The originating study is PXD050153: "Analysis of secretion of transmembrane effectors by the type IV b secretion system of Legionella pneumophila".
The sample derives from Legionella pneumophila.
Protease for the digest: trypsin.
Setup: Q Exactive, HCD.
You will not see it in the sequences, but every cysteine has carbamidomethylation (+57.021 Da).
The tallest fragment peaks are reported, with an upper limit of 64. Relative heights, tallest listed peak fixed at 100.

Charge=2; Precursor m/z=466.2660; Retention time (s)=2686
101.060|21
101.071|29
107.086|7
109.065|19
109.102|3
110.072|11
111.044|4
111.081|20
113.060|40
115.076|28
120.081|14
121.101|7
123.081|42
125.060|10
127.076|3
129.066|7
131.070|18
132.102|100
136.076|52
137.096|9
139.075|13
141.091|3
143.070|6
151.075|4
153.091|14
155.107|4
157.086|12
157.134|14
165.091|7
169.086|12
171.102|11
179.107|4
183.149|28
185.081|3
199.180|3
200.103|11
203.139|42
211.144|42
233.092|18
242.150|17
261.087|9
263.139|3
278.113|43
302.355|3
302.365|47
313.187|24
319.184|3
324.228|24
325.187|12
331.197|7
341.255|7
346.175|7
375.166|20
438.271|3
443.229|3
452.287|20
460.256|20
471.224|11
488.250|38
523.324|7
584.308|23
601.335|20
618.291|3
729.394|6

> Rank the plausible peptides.
YNPLIQAL (near certain, 99%)

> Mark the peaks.
101.07 (Imm-Q); 132.10 (y_1+); 136.08 (Imm-Y); 203.14 (y_2+); 261.09 (b_2-NH3+); 278.11 (b_2+); 313.19 (y_3-H2O+); 324.23 (internal-PLI); 325.19 (internal-NPL); 331.20 (y_3+); 375.17 (b_3+); 438.27 (internal-NPLI); 452.29 (internal-PLIQ); 460.26 (a_4+); 471.22 (b_4-NH3+); 488.25 (b_4+); 523.32 (internal-PLIQA); 584.31 (b_5-NH3+); 601.34 (b_5+); 729.39 (b_6+)

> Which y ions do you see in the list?
y1, y2 and y3.

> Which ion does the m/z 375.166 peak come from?
The peak at m/z 375.166 is b_3+: the first 3 residues (YNP), charge 1+.

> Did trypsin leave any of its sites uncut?
No site was missed.